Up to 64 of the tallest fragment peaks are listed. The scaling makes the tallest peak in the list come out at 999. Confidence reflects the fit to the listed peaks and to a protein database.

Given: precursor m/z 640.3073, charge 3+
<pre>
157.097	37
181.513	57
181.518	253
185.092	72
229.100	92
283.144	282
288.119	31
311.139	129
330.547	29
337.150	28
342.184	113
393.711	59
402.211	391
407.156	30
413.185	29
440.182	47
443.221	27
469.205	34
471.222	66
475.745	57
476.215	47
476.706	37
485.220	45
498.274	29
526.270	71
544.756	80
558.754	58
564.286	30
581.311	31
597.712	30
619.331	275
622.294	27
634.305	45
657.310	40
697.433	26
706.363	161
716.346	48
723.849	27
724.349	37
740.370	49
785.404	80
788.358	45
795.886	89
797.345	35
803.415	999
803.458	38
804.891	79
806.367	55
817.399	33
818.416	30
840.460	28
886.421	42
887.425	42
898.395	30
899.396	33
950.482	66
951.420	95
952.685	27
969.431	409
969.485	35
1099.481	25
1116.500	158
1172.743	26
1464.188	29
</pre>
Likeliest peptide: FYENKDTAFPSPMLMK (prob. 99%)
Modifications: none
Chemical formula: C88H131N19O25S2
Monoisotopic mass: 1917.9005 Da
Matched intensity: 77%
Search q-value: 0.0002
Protein: Flagellar associated protein (CHLRE_12g536600v5, A0A2K3D574)
Location: 903-918
Protein's organism: Chlamydomonas reinhardtii
Neutral mass: 1917.900 Da
Matched peaks:
| m/z | ion |
|---|---|
| 157.097 | int PS-CO |
| 185.092 | int PS |
| 229.100 | int PM |
| 283.144 | a2 |
| 288.119 | int DTA |
| 311.139 | b2 |
| 342.184 | int PML |
| 402.211 | y7^2+ |
| 407.156 | int YEN |
| 413.185 | int PSPM |
| 440.182 | b3 |
| 475.745 | y8^2+ |
| 476.215 | b8-H2O^2+ |
| 476.706 | b8-NH3^2+ |
| 485.220 | b8^2+ |
| 526.270 | int PSPML |
| 558.754 | b9^2+ |
| 619.331 | y5 |
| 634.305 | precursor-H2O^3+ |
| 657.310 | int PSPMLM |
| 706.363 | y6 |
| 740.370 | y13^2+ |
| 785.404 | y7-H2O |
| 795.886 | y14-H2O^2+ |
| 797.345 | b6 |
| 803.415 | y7 |
| 804.891 | y14^2+ |
| 886.421 | y15^2+ |
| 898.395 | b7 |
| 899.396 | b7 13C |
| 950.482 | y8 |
| 951.420 | b8-H2O |
| 969.431 | b8 |
| 1099.481 | b9-NH3 |
| 1116.500 | b9 |

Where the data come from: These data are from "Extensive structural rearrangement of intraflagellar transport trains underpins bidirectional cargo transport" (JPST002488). This sample is of Chlamydomonas reinhardtii origin. Sample conditions: strain: CC-4422 (dhc1b-3, mt+); genotype: dhc1b-3 temperature-sensitive dynein-2 heavy chain mutant; material: cilia; treatment: 34 °C for 10 hours, in situ DSSO cross-linking; medium: Tris-acetate-phosphate (TAP); extract: DSSO cross-linked peptides, size exclusion chromatography fraction; fraction: SEC C4. The protein sample was treated with trypsin for digestion. The mass spectrometer used for acquisition was Orbitrap Eclipse.